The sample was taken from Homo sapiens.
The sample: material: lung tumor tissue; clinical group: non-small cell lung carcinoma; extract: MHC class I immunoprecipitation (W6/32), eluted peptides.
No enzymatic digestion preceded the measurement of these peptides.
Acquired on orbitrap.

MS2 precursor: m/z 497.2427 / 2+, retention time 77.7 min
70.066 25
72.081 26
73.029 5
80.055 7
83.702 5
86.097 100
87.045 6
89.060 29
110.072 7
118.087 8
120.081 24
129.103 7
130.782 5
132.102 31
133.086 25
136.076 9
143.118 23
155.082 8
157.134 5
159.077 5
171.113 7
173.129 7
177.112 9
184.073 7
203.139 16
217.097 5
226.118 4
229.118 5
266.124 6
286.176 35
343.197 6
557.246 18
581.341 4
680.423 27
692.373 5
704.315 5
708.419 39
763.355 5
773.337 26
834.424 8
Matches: {"HQSGFFSAL": 0.99}
Mods: none | Calculated mass: 992.4716 Da | Mass error: -0.7 ppm | Explained intensity: 39% | Bond coverage: 5 of 8 | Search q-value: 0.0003 | Protein's organism: Homo sapiens | Measured neutral mass: 992.471 Da
Fragment assignments:
mz,ion
132.102,y1+
203.139,y2+
266.124,b2+
557.246,b5+
704.315,b6+
773.337,b7-H2O+
86.097,immonium L/I
110.072,immonium H
120.081,immonium F